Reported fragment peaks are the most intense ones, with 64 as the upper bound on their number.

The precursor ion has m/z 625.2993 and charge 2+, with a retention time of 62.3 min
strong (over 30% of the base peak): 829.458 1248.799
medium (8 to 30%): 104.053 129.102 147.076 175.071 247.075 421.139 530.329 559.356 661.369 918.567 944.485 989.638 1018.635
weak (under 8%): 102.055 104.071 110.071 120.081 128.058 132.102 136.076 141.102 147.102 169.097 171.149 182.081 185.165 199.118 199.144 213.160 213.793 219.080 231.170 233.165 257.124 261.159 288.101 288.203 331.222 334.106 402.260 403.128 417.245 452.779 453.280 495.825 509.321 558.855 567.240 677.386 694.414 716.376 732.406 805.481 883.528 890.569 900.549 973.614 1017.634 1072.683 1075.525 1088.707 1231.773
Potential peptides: {"SSMDPAMLERL": "very strong"}
Chemical formula: C51H88N14O18S2
Calculated monoisotopic mass: 1248.5842 Da
Precursor mass error: -0.2 ppm
Share of listed intensity explained: 52%
Cleavages seen: 9 of 10
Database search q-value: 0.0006
Species: Homo sapiens
Precursor neutral mass: 1248.584 Da
Stretches of unproven order: none
Peak identities: 102.06 imm E; 104.05 imm M; 132.10 y1; 141.10 internal PA-CO; 147.08 a2; 169.10 internal PA; 175.07 b2; 219.08 internal SM; 247.08 internal MD; 288.10 b3-H2O; 288.20 y2; 334.11 internal SMD; 403.13 b4-H2O; 417.25 y3; 421.14 b4; 530.33 y4; 661.37 y5; 732.41 y6; 829.46 y7; 944.49 y8; 1075.53 y9

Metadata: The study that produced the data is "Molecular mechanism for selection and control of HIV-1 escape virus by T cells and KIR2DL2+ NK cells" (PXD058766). Species listed for the study: Homo sapiens and Human immunodeficiency virus 1. Sample conditions: strain: CD4.221-C*12:02; material: B lymphoblastoid cells; treatment: HIV-1 NL4-3 PolV472A infection; genotype: virus Pol V472A mutant; time: 3 days post infection; extract: HLA class I peptides (W6/32 immunoprecipitation); fraction: odd fraction pool. The spectra come from peptides that were not subjected to protease digestion. Measurements were performed with Q Exactive HF as the instrument.